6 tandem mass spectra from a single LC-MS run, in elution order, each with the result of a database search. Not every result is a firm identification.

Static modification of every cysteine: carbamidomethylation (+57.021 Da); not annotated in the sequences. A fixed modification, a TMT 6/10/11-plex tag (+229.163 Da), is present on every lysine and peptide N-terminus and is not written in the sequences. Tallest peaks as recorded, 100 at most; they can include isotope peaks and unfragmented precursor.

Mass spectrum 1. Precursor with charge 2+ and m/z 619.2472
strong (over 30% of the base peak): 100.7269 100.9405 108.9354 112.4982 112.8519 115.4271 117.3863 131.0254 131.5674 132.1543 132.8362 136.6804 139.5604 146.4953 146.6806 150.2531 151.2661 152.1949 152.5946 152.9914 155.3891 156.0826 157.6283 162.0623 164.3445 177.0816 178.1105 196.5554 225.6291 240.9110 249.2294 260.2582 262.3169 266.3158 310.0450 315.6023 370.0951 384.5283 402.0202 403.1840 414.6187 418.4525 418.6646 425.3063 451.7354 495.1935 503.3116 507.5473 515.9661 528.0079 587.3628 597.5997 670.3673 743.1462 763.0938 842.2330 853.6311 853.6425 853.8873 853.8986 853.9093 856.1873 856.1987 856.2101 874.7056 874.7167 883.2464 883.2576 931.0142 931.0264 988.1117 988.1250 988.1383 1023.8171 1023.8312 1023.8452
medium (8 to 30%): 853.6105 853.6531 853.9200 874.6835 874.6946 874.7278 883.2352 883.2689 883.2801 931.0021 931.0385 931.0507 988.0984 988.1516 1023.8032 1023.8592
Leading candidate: not identified

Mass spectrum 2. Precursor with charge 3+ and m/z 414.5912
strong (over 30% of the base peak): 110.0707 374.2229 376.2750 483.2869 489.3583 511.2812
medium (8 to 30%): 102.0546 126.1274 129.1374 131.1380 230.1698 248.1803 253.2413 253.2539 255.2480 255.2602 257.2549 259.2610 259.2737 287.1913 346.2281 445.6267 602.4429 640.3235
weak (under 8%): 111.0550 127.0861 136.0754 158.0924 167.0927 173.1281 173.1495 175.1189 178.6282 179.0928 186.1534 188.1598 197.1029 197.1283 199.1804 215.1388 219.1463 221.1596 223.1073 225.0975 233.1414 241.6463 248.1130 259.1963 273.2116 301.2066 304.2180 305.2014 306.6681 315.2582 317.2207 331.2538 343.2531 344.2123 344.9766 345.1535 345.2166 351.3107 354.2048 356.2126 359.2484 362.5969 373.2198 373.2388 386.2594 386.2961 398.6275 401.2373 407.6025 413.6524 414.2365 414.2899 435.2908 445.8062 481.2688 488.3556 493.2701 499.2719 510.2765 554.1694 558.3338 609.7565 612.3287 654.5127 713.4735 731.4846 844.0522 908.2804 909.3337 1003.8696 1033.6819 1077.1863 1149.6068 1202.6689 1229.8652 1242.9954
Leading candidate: GSHELLK [high, 90%]
Protein match: Perilipin-2 (MGAL_10B009849, A0A8B6C3Q2)
Location: 44-50
Identified fragments:
- 102.05: imm E
- 110.07: imm H
- 126.13: reporter
- 129.14: reporter
- 131.14: reporter
- 197.10: int(SH-CO)
- 225.10: int(SH)
- 230.17: cleaved tag
- 259.20: a1
- 287.19: b1
- 346.23: a2
- 356.21: b2-H2O
- 359.25: y1-NH3
- 374.22: b2
- 376.28: y1
- 483.29: a3
- 489.36: y2
- 493.27: b3-H2O
- 511.28: b3
- 602.44: y3
- 612.33: a4
- 640.32: b4
- 713.47: y4-H2O
- 731.48: y4

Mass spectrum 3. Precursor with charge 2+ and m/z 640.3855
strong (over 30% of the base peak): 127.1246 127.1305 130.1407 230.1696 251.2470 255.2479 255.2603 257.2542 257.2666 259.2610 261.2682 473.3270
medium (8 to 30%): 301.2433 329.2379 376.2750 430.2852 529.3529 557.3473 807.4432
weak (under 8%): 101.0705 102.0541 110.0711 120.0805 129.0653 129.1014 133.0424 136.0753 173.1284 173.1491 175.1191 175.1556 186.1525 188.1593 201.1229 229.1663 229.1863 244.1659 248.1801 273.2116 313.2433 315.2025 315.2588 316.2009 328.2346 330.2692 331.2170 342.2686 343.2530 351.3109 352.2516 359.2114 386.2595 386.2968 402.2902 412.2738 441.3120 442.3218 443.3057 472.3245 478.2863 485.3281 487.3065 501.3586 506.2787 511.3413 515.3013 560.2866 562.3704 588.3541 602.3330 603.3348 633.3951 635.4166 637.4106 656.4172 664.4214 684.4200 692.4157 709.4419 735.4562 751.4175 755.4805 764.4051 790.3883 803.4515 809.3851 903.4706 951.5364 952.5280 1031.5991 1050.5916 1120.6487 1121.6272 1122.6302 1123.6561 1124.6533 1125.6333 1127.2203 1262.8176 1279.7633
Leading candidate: VTVYDPK [moderate, 80%]
Identified fragments:
- 127.12: reporter
- 127.13: reporter
- 130.14: reporter
- 136.08: imm Y
- 230.17: cleaved tag
- 301.24: a1
- 329.24: b1
- 376.28: y1
- 402.29: a2
- 412.27: b2-H2O
- 430.29: b2
- 473.33: y2
- 501.36: a3
- 511.34: b3-H2O
- 529.35: b3
- 588.35: y3
- 664.42: a4
- 692.42: b4
- 751.42: y4
- 807.44: b5
- 951.54: y6
- 1279.76: precursor

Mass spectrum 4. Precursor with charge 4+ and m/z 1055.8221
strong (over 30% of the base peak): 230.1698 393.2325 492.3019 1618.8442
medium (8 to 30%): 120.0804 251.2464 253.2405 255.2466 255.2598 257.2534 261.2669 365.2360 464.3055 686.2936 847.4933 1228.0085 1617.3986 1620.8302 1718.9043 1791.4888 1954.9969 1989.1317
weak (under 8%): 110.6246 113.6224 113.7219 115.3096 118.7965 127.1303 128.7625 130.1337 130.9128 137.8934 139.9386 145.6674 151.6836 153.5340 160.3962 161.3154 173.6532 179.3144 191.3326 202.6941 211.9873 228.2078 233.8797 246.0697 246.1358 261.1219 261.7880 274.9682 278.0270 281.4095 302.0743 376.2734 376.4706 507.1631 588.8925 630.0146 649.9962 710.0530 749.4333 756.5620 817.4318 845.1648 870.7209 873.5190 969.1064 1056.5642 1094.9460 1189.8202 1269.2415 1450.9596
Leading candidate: unidentified

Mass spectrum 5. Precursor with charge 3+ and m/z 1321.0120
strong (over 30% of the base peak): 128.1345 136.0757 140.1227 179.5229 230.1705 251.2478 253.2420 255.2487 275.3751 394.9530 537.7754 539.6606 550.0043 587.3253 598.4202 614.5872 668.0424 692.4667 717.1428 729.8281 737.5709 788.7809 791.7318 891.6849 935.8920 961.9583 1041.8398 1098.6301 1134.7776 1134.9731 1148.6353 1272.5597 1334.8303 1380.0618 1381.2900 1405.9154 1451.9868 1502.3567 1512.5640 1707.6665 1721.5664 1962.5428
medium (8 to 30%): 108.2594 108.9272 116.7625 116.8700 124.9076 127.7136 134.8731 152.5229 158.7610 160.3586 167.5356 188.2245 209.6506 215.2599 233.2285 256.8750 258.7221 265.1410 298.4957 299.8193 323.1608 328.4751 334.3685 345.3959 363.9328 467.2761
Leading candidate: not identified

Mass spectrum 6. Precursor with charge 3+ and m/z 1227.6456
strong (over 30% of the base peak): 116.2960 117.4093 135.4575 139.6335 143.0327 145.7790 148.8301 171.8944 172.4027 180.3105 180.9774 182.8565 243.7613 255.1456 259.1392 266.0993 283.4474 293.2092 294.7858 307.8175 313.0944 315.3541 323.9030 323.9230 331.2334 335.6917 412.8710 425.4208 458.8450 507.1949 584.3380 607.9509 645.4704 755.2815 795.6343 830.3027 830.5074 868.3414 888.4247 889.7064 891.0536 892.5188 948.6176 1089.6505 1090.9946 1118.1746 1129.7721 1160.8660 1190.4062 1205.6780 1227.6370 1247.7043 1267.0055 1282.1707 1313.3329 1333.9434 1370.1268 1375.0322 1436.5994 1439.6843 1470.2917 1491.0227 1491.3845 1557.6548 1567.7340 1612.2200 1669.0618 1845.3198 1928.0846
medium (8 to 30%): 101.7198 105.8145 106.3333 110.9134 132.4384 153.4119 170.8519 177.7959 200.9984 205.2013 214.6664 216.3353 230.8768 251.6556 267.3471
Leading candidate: FNHNINVVAAQLDSCDYVVSVRM[+15.9949]GVDRK [low, 40%]; or TLTTSVFEIYQFLPKEYYNCNVRISH [very low, 20%]
More than one sequence is compatible with the scan.
Identified fragments, assuming the first:
- 584.34: b8(2+)
- 1205.68: y8
- 1227.64: precursor(3+)
- 1439.68: b23(2+)
- 1470.29: y24(2+)

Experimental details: The sample derives from Mytilus galloprovincialis. The study tests how two cryoprotectants, dimethyl sulfoxide and ethylene glycol, affect Mediterranean mussel oocytes, either alone with flash freezing or followed by monitored slow freezing, against seawater controls. Oocytes from four females were split into five treatments. The 20 samples were TMT-labelled and pooled, so each run holds a mix of conditions. Conditions of this sample: material: oocytes; multiplexed conditions: seawater control, DMSO 1.5 M, ethylene glycol 1.5 M, each cryoprotectant with flash freezing or monitored slow freezing; fraction: 5. The protease here was trypsin. Acquired on LTQ Orbitrap Elite.